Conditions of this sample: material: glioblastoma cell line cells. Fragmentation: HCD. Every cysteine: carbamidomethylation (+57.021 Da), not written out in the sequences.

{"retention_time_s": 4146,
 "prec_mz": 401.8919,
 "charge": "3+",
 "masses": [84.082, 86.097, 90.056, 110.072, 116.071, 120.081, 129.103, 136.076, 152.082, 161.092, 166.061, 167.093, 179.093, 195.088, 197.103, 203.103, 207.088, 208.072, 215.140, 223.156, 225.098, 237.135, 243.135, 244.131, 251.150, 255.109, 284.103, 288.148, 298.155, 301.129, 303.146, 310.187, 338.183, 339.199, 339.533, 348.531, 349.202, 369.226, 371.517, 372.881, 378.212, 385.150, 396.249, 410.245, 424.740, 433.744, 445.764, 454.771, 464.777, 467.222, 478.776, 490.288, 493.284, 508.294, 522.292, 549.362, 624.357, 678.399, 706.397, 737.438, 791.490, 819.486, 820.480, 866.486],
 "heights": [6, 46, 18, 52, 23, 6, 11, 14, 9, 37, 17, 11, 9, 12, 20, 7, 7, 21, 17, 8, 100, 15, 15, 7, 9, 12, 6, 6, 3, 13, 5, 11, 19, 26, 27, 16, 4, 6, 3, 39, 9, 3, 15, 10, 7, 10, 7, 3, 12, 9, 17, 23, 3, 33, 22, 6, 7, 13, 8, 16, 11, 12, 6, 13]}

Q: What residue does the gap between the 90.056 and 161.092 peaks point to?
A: The residue matching the gap of 71.036 is alanine (A), residue mass 71.037.

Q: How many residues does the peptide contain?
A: Number of residues: 11.

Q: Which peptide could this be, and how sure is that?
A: SHIEIIRGHAA [very high]

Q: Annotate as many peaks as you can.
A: 90.056 = y1; 161.092 = y2; 298.155 = y3; 624.357 = y6; 737.438 = y7; 369.226 = y7++; 866.486 = y8; 433.744 = y8++; 490.288 = y9++; 372.881 = y10+++; 225.098 = b2; 338.183 = b3; 467.222 = b4; 522.292 = b9++; 424.740 = y8-H2O++; 207.088 = b2-H2O; 197.103 = a2; 310.187 = a3; 167.093 = GH-CO internal; 195.088 = GH internal; 215.140 = IE-CO internal; 223.156 = HI-CO internal; 243.135 = IE internal; 251.150 = HI internal; 86.097 = L/I immonium; 110.072 = H immonium